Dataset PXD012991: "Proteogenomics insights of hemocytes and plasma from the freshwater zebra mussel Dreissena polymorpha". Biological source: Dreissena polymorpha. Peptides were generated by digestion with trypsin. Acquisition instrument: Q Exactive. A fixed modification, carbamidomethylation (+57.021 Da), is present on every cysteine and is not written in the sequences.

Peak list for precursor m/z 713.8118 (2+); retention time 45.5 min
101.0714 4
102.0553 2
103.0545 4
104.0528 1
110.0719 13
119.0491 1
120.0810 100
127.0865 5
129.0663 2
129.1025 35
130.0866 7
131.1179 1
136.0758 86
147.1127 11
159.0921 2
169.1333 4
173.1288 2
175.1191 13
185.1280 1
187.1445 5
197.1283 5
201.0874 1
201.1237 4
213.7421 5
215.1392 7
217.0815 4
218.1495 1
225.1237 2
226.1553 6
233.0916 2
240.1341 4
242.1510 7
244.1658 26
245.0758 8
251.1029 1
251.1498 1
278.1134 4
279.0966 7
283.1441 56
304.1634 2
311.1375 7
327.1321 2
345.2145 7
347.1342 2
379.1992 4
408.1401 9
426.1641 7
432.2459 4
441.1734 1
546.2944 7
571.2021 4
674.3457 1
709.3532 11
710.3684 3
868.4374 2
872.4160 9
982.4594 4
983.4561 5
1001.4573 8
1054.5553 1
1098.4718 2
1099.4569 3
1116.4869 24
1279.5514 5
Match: FYDEYYNSTPK, confident
Mods: none
Elemental formula: C67H87N13O22
Mass error: +0.1 ppm
Intensity explained: 80%
Bonds covered: 10 of 10
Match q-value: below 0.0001
Protein match: Dolichyl-diphosphooligosaccharide--protein glycosyltransferase subunit DAD1 (DPMN_070526, A0A9D3Z643)
Protein positions: 12-22
Organism: Dreissena polymorpha
Precursor neutral mass: 1425.609 Da
Stretches of unproven order: none
Identified fragments: 102.0553 [Imm-E] | 120.0810 [Imm-F] | 129.1025 [y1-H2O+] | 130.0866 [y1-NH3+] | 136.0758 [Imm-Y] | 147.1127 [y1+] | 217.0815 [int DE-CO] | 226.1553 [y2-H2O+] | 244.1658 [y2+] | 245.0758 [int DE] | 251.1029 [int YD-CO] | 278.1134 [int YN] | 279.0966 [int YD] | 283.1441 [a2+] | 311.1375 [b2+] | 327.1321 [int YY] | 345.2145 [y3+] | 408.1401 [int YDE] | 426.1641 [b3+] | 432.2459 [y4+] | 546.2944 [y5+] | 571.2021 [int YDEY] | 709.3532 [y6+] | 872.4160 [y7+] | 983.4561 [y8-H2O+] | 1001.4573 [y8+] | 1098.4718 [y9-H2O+] | 1099.4569 [y9-NH3+] | 1116.4869 [y9+] | 1279.5514 [y10+]